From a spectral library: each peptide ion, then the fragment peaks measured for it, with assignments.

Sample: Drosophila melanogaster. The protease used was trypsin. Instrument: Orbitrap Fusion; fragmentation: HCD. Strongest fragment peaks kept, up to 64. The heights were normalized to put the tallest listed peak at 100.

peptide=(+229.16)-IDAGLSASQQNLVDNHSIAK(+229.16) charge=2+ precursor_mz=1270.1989
230.170 | 100.00 cleaved tag
458.281 | 67.24 b2
647.428 | 41.53 y4
898.530 | 39.21 y6
376.275 | 32.81 y1
447.313 | 32.35 y2
586.340 | 29.93 b4
699.423 | 28.62 b5
786.455 | 28.19 b6
343.254 | 27.96 b1
1013.556 | 27.42 y7
315.259 | 25.97 a1
1262.183 | 25.71
784.486 | 25.09 y5
529.318 | 22.94 b3
1315.683 | 17.76 b11 isotope
857.493 | 15.92 b7
1072.584 | 15.10 b9
1428.775 | 14.93
110.071 | 14.92 Imm-H
1261.693 | 14.51 precursor-17(2+)
560.397 | 14.28 y3
671.432 | 13.91 a5
944.524 | 12.25 b8
1314.685 | 11.96 b11
227.958 | 11.81
1641.866 | 11.76 b14
1112.626 | 11.61 y8
1201.645 | 10.15
1756.904 | 9.60 b15 isotope
2365.222 | 8.74
1527.829 | 8.53 b13 isotope
2083.115 | 8.37
1683.909 | 7.87 y13 isotope
1225.712 | 7.11 y9
981.997 | 6.87 b17-17(2+)
1339.754 | 6.75 y10
1526.833 | 6.70 b13
1200.642 | 6.27 b10
1755.904 | 6.16 b15
1427.768 | 6.11 b12
1253.183 | 6.03
768.448 | 5.88 b6-18
2382.249 | 5.59
1841.977 | 5.53
1682.904 | 5.37 y13
758.460 | 5.19 a6
458.307 | 5.14
972.986 | 4.93
2385.261 | 4.76
1024.542 | 4.68
881.505 | 4.66 y6-17
1451.794 | 4.61
1468.809 | 4.55
1579.842 | 4.52
2066.074 | 4.41
925.495 | 4.40
880.519 | 4.37 y6-18
1624.840 | 4.27 b14-17
1400.766 | 4.19
839.485 | 4.09 b7-18
981.505 | 3.94 b17-18(2+)
991.006 | 3.92
1389.648 | 3.86
Chance of being right: 0.99

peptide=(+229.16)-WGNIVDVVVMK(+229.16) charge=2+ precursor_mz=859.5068
230.170 | 100.00 cleaved tag
914.493 | 70.59 b6
376.276 | 38.94 y1
587.314 | 30.70 b3
507.316 | 30.25 y2
227.961 | 29.76
1013.563 | 28.22 b7
672.403 | 24.37 a4
1112.629 | 22.70 b8
1559.874 | 22.06
804.523 | 20.53 y5
606.387 | 18.43 y3
110.071 | 17.95
136.076 | 17.83
120.081 | 17.72
799.465 | 16.68 b5
700.398 | 16.63 b4
705.453 | 15.72 y4
416.250 | 14.01 b1
159.092 | 12.25 Imm-W
919.550 | 11.85 y6
1018.618 | 11.43 y7
1211.702 | 10.62 b9
388.255 | 9.26 a1
176.159 | 9.26
473.271 | 8.33 b2
773.387 | 6.80
547.345 | 6.33
1563.887 | 6.11
314.171 | 5.95 VDV internal
850.998 | 5.75 precursor-17(2+)
301.207 | 5.49
1302.767 | 5.47 y10
175.119 | 5.23
248.179 | 5.14
729.078 | 5.03
1097.691 | 4.91
740.779 | 4.91
1555.642 | 4.79
315.259 | 4.75
257.409 | 4.74
1416.476 | 4.55
559.319 | 4.52 a3
568.718 | 4.52
1401.741 | 4.50
365.664 | 4.46
1114.979 | 4.46
1491.742 | 4.37
117.683 | 4.36
851.361 | 4.32
638.483 | 4.15
1154.867 | 4.11
119.430 | 4.04
570.135 | 4.01
338.608 | 3.99
318.178 | 3.98
433.067 | 3.94
517.658 | 3.94
113.644 | 3.90
416.390 | 3.87
420.745 | 3.85
131.864 | 3.82
185.496 | 3.82
276.352 | 3.81
Chance of being right: 0.99